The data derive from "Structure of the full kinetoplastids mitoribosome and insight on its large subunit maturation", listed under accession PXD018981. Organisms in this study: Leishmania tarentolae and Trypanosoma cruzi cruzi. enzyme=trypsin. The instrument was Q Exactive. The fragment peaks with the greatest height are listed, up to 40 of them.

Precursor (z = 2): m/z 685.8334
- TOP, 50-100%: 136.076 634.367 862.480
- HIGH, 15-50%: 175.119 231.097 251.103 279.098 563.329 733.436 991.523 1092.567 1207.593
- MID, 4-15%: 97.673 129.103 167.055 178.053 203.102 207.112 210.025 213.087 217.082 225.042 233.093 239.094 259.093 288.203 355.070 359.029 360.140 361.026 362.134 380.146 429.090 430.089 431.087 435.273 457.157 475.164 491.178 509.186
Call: YDTEEVAQFLR
Match confidence: 99%
Mods: none
Chemical formula: C61H91N15O21
Calculated monoisotopic mass: 1369.6514 Da
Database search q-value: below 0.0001
Protein match: Uncharacterized protein (LtaPh_3300100, A0A640KW45)
Organism: Leishmania tarentolae
Observed mass: 1369.652 Da
Order not fixed by the main ion series: none
Fragment ions: imm Y 136.076; y1 175.119; internal TE-CO 203.102; internal TE-H2O 213.087; internal DT 217.082; internal TE 231.097; a2 251.103; internal EE 259.093; b2 279.098; y2 288.203; internal TEE 360.140; b3-H2O 362.134; b3 380.146; y3 435.273; internal DTEE 475.164; b4-H2O 491.178; b4 509.186; y4 563.329; y5 634.367; y6 733.436; y7 862.480; y8 991.523; y9 1092.567; y10 1207.593